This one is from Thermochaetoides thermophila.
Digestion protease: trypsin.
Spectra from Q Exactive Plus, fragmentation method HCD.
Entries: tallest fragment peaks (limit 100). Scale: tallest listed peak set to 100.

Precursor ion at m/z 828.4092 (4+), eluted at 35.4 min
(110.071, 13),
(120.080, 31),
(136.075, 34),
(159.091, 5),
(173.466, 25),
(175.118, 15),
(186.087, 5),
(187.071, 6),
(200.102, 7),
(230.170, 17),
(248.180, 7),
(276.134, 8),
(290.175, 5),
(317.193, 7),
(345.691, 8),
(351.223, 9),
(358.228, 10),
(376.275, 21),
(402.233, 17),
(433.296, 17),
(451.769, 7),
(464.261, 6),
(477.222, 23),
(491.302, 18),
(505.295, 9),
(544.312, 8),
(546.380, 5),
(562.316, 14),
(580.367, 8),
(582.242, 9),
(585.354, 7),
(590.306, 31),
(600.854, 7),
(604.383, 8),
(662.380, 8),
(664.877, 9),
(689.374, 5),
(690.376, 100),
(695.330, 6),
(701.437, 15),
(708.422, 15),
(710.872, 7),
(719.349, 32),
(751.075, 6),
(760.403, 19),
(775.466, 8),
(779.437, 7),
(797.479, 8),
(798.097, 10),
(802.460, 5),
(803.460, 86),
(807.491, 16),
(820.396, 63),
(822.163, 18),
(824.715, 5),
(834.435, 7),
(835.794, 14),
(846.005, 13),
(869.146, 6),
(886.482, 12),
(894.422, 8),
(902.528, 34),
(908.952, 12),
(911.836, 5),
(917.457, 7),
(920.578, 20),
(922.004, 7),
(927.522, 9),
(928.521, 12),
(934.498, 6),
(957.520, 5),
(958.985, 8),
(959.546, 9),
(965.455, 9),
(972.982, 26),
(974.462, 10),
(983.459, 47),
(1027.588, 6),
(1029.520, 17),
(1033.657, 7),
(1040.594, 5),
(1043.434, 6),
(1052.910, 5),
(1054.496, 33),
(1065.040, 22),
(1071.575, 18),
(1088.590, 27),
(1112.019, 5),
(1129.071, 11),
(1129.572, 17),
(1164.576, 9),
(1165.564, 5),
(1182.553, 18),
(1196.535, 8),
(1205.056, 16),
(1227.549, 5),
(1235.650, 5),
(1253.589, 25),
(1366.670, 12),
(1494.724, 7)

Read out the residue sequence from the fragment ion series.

Since the precursor at m/z 828.4092 has charge 4+, its neutral mass is 3309.608 Da.

The y ions, taken from the C-terminus, build up from water plus a proton (19.018):
y1 175.118: +156.100 = R
y3 317.193: +142.075 = tentatively A + A
y4 477.222: +160.029 = C(+57.02)
y5 590.306: +113.084 = L/I
y6 719.349: +129.043 = E
y7 820.396: +101.047 = T
y8 983.459: +163.063 = Y
y9 1054.496: +71.037 = A
y10 1182.553: +128.057 = Q
y11 1253.589: +71.036 = A
y12 1366.670: +113.081 = L/I
y13 1494.724: +128.054 = Q
Difference between MH+ and the last y ion: 1815.89 = an unread stretch

Beginning at a proton (1.007), read the b ions from the N-terminus:
b1 358.228: +357.221 = Q with the terminal +229.16
b2 505.295: +147.067 = F
b3 562.316: +57.021 = G
b4 690.376: +128.060 = Q
b5 803.460: +113.084 = L/I
b6 902.528: +99.068 = V
b7 959.546: +57.018 = G
b8 1088.590: +129.044 = E
b9 1235.650: +147.060 = F

Joining the ladders at b 1235.650 and y 1494.724: 581.25 = an unread stretch

These singly charged ions give only part of the sequence: [TMT6plex]-QFGQLVGEF[581.25 Da]QLAQAYTELC[Carbamidomethyl][142.075 Da]R. L is written for L/I.

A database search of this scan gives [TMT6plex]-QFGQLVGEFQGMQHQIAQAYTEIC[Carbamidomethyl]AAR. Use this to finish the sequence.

Gap 581.25 -> QGMQH (581.238)
Gap 142.075 -> AA (142.074)
The whole peptide comes to 3309.623 Da, against 3309.608 measured.

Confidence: 99%
Ion assignments: b4 (690.376) | b5 (803.460) | y7 (820.396) | y8 (983.459) | immonium Y (136.075) | b6 (902.528) | y9 (1054.496) | y6 (719.349) | y5 (590.306) | immonium F (120.080) | b8 (1088.590) | b15++ (972.982) | y11 (1253.589) | y4 (477.222) | b17++ (1065.040) | y10 (1182.553) | b18++ iso1 (1129.572) | b16++ (1029.520) | intact tag (230.170) | y21++ (1205.056) | y1 (175.118) | b3 (562.316) | immonium H (110.071) | b14++ (908.952) | y12 (1366.670) | b18++ (1129.071) | y17++ (974.462) | b1 (358.228) | b7 (959.546) | y8-H2O (965.455) | b2 (505.295) | b3-H2O (544.312) | internal FQ (276.134) | a4 (662.380) | a5 (775.466) | y21-NH3++ (1196.535) | y3 (317.193) | y13 (1494.724) | internal AQ (200.102) | internal GE (187.071) | y19++ (1112.019) | internal GQ (186.087) | b9 (1235.650)